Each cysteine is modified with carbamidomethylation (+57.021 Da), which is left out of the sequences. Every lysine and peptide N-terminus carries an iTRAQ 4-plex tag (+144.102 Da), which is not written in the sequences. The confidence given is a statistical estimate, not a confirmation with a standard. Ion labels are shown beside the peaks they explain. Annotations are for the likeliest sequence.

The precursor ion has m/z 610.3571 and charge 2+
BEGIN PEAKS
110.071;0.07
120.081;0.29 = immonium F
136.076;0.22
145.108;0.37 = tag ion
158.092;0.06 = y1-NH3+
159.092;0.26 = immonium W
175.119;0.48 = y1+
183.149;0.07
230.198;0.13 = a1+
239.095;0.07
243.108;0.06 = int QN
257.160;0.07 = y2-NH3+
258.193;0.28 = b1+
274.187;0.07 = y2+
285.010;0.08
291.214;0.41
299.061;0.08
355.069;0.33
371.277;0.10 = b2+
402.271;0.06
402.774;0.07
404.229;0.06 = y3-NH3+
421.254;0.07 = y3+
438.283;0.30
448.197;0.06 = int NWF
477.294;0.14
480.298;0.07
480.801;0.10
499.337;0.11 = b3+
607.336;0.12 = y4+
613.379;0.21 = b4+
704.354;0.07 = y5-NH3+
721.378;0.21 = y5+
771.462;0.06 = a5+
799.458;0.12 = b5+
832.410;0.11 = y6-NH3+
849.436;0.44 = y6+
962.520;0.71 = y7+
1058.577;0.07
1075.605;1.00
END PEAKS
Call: LIQNWFVR, 0.99
Chemical formula: C56[13C]3H90N15[15N]O12; Calculated mass: 1218.6995 Da; Intensity explained: 59%; Bond coverage: 7 of 7; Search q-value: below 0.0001; From protein: Threonine synthase-like 1 (Thnsl1, Q8BH55); Species: Mus musculus; Precursor neutral mass: 1218.700 Da; Order taken from the database: none

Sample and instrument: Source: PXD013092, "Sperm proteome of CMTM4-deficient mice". Organism(s): Mus musculus. Experimental condition: material: sperm; itraq mix: Cmtm4 knockout and wild type. The peptides come from proteins digested with trypsin. Which instrument? Q Exactive.